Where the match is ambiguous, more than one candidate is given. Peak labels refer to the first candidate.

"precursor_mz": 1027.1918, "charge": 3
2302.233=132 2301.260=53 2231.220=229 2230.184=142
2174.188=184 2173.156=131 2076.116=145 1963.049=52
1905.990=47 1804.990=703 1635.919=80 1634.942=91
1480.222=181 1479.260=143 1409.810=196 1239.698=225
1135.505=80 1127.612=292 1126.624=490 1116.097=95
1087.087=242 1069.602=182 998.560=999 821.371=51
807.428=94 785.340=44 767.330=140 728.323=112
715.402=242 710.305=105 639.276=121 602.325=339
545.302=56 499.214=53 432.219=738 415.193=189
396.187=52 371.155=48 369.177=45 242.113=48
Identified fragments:
998.560: y10+
242.113: b3+
499.214: b6+
728.323: b9+
785.340: b10+
639.276: b8-H2O+
710.305: b9-H2O+
767.330: b10-H2O+
371.155: int PSGE
Potential peptides:
- GPSGEAGTAGPPGTPGPQGLLGAPGILGLPGSRGE - 60%

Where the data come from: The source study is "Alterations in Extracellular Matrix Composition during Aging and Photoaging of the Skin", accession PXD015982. Conditions of this sample: organism: Homo sapiens; material: skin, forearm (sun-exposed); extract: insoluble ECM fraction (CNBr digest). Protease used: trypsin. Instrument used: LTQ Orbitrap Velos. Fragmentation used: HCD.